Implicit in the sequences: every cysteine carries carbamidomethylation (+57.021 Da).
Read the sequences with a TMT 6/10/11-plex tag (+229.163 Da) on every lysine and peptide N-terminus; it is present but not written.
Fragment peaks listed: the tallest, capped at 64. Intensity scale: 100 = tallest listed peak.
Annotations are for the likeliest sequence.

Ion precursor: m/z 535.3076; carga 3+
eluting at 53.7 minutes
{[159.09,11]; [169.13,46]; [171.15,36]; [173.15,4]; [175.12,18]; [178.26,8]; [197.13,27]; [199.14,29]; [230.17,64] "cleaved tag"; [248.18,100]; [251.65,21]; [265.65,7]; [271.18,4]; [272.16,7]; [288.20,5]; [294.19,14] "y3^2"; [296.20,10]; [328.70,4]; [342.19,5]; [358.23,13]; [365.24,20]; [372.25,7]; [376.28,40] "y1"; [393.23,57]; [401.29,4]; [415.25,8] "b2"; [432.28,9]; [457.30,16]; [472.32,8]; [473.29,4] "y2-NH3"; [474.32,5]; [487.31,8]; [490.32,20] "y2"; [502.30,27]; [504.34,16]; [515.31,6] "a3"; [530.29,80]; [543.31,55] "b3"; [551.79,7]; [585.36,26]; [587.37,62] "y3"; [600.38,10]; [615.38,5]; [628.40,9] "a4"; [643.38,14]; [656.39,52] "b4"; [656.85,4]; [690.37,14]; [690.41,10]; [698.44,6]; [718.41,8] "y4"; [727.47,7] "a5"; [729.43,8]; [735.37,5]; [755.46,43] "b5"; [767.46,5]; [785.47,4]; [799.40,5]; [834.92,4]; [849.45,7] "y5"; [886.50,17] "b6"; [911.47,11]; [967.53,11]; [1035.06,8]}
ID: GQQLVMMPNK
Match probability: 99%
Modified residues: only the fixed ones
Share of listed intensity explained: 35%
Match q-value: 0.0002
Observed mass: 1602.901 Da
Order not shown by the fragments: G1-Q2

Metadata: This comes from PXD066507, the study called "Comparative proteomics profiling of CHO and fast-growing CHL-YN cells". The sample originates from Cricetulus griseus. Sample details: tmt channels: CHO-K1-IgG cells, CHL-YN-IgG cells, lung tissue (triplicates); fraction: 12. Protease: trypsin. The mass spectrometer used was Orbitrap Fusion Lumos, with HCD as the fragmentation method.